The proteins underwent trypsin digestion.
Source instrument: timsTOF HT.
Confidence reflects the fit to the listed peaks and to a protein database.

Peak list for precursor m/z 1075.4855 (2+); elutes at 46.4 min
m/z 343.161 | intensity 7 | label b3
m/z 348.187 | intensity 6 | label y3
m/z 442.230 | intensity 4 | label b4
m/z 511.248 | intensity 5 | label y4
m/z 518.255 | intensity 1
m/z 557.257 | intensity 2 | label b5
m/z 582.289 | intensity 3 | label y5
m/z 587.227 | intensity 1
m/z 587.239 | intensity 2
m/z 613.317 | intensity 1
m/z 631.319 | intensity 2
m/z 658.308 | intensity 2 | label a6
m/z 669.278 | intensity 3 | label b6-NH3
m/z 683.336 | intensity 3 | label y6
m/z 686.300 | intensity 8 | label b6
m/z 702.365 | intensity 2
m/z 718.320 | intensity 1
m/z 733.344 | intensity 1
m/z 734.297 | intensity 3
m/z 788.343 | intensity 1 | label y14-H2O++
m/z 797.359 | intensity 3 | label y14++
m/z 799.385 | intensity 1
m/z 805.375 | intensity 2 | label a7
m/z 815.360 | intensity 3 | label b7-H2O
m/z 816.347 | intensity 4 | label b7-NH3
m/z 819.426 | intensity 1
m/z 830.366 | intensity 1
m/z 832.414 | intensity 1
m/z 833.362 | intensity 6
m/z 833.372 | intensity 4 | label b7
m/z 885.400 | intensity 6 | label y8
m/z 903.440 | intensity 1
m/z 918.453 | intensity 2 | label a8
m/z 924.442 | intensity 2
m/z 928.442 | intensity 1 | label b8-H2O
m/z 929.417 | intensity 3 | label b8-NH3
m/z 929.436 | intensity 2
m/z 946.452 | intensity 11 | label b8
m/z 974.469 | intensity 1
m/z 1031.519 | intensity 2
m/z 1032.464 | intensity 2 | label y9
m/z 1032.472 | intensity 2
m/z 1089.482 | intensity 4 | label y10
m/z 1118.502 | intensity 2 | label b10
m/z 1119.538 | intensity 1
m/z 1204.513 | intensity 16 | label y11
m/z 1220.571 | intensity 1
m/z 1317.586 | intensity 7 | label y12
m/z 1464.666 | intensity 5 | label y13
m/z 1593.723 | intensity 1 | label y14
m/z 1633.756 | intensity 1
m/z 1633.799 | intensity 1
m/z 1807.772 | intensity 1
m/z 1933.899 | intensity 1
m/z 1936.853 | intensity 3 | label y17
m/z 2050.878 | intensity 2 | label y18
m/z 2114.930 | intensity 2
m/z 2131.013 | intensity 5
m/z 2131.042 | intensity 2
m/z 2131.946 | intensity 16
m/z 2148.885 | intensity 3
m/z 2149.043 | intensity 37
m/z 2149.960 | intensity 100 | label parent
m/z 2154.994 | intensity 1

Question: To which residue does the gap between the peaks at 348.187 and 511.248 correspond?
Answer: The two peaks differ by 163.061; this matches tyrosine (Y), residue mass 163.063.

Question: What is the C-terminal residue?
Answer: Lysine [K].

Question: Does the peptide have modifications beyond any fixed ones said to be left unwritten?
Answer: Yes. The peptide carries the following: deamidation on N9.

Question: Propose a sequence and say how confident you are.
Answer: VNEVDEFLN[Deamidated]GFSDTAYSNK [99%]

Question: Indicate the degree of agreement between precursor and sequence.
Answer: Error in ppm: +3.6 (calculated m/z 1075.4817).

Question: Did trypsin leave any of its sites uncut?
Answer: No missed sites.

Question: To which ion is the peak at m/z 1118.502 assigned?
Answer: The peak at m/z 1118.502 belongs to b10, i.e. the first 10 residues (VNEVDEFLNG), charge 1+.

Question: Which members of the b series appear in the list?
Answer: b3, b4, b5, b6, b7, b8 and b10.